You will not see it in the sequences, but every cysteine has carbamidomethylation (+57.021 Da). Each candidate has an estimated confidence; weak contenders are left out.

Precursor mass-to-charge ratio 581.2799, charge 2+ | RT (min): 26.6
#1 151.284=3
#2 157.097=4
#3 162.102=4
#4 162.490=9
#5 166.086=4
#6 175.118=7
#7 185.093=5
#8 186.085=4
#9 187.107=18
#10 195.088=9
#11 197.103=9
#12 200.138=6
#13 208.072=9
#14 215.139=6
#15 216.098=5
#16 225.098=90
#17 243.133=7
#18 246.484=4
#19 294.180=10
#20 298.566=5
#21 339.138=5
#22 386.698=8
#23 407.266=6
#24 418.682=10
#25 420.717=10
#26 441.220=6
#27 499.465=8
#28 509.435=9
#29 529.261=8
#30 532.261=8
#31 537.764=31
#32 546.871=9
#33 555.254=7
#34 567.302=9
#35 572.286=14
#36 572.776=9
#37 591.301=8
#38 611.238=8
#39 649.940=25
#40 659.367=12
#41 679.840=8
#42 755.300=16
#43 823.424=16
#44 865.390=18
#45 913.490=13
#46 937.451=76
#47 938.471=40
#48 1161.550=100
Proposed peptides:
- SHNSAEELFK, 98%
Modified residues: none | Chemical formula: C50H76N14O18 | Monoisotopic mass: 1160.5462 Da | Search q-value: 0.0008 | Measured neutral mass: 1160.545 Da | Order not fixed by the main ion series: S4-E7, F9-K10
Matched peaks: a2 (197.103) | int. EL-CO (215.139) | b2 (225.098) | int. EL (243.133) | y2 (294.180) | b3 (339.138) | y3 (407.266) | y9-NH3++ (529.261) | y9++ (537.764) | precursor-H2O++ (572.286) | precursor-NH3++ (572.776) | b7 (755.300) | y7 (823.424) | y8 (937.451) | precursor (1161.550)

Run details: Source organism: Carassius carassius. Experimental condition: material: brain; extract: phosphopeptides (TiO2 enrichment). Protease for the digest: trypsin. The data come from Q Exactive.